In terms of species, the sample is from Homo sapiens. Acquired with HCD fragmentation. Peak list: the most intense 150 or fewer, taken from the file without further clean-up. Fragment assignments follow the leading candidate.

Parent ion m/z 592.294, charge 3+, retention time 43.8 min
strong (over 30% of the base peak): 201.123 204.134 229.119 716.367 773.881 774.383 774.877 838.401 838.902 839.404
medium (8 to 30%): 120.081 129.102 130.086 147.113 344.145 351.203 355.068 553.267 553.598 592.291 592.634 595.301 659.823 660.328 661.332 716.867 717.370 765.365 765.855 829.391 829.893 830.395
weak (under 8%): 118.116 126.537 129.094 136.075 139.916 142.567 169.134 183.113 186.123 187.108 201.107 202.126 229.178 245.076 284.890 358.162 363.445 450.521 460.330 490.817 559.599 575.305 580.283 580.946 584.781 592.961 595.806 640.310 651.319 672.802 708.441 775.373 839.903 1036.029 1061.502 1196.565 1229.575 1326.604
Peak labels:
ion	m/z
imm. F	120.081
y1-18	129.102
y1-17	130.086
imm. Y	136.075
y1	147.113
y2-18	186.123
y2-17	187.108
a2	201.123
a2 13C	202.126
y2	204.134
b2	229.119
internal-ED	245.076
b3	344.145
y3	351.203
internal-EDL	358.162
parent(3+)	592.291
y9(2+)	595.301
y9(2+) 13C	595.806
y10(2+)	659.823
y10(2+) 13C	660.328
y11(2+)	716.367
y11(2+) 13C	716.867
y11(2+) 13C2	717.370
y12-17(2+)	765.365
y12(2+)	773.881
y12(2+) 13C	774.383
y12(2+) 13C2	774.877
y12(2+) 13C3	775.373
y13-18(2+)	829.391
y13-18(2+) 13C	829.893
y13-18(2+) 13C2	830.395
y13(2+)	838.401
y13(2+) 13C	838.902
y13(2+) 13C2	839.404
y13(2+) 13C3	839.903
y8	1061.502
Peptide: VEDLEKERDFYFGK
Estimated confidence: firm, 99%
Monoisotopic mass: 1773.8574 Da | Explained intensity: 83% | Cleavages seen: 9 of 13 | From protein: Microtubule-associated protein RP/EB family member 1 (MAPRE1, Q15691) | Location: 207-220